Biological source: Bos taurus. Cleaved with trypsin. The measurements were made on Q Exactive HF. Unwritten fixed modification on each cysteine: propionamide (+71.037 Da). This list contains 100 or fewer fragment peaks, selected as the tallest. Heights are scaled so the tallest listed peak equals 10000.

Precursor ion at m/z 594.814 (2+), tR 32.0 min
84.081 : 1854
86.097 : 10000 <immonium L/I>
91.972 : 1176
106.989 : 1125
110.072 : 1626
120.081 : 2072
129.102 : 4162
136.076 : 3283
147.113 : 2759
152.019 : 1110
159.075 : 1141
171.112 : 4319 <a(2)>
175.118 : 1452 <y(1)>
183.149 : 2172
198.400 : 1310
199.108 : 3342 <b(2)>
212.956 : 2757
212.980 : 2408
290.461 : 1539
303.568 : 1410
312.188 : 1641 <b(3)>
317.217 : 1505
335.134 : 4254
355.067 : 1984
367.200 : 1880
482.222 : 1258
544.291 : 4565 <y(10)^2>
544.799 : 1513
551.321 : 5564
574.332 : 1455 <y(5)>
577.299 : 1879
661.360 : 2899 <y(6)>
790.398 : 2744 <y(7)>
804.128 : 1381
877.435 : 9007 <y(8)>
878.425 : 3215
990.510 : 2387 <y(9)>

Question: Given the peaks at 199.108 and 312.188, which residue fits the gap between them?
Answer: The separation is 113.080, consistent with leucine or isoleucine (L/I) at residue mass 113.084.

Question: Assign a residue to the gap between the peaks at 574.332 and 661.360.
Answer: Observed 87.028, residue mass 87.032, matched to serine (S).

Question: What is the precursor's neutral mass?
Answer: First m/z − 1.00728, then × 2: 1187.613 Da.

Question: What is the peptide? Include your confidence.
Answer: TPLSESGITQR - near certain